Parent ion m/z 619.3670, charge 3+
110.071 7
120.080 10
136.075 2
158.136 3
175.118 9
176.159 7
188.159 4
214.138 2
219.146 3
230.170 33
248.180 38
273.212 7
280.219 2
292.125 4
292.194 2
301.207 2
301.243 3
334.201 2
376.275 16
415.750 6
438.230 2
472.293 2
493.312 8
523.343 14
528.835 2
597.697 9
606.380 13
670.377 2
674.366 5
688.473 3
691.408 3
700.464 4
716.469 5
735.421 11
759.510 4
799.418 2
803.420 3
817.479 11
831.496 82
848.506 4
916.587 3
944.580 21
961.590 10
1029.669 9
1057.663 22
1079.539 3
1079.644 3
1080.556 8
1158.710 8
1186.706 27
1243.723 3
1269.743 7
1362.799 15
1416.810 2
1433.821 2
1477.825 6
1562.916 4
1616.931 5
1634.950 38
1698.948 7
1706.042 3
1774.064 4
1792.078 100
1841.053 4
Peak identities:
831.50: b3
230.17: tag ion
1186.71: b6
1057.66: b5
944.58: b4
376.28: y1
523.34: y2
606.38: y3-CH4SO
735.42: y4-CH4SO
120.08: immonium F
961.59: y6-CH4SO
1029.67: a5
1158.71: a6
1269.74: b7-CH4SO
716.47: b2
848.51: y5-CH4SO
916.59: a4
688.47: a2
1416.81: b8-CH4SO
799.42: y4
670.38: y3
Ranking: {"[TMT6plex]-K[TMT6plex]EDLLEM[Oxidation]FK[TMT6plex]": "confident, 99%"}
Mods: a TMT 6/10/11-plex tag on the N-terminus, a TMT 6/10/11-plex tag on K1, oxidation on M7 and a TMT 6/10/11-plex tag on K9
Theoretical neutral mass: 1855.0734 Da
Precursor mass error: +3.1 ppm
Share of listed intensity explained: 46%
From protein: threonine--tRNA ligase (NEMVEDRAFT_v1g219591, A7SYN6)
Location: 59-67

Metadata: organism=Nematostella vectensis. Sample conditions: material: decellularized mesoglea (extracellular matrix). enzyme=trypsin. Tandem mass spectra were obtained on Q Exactive.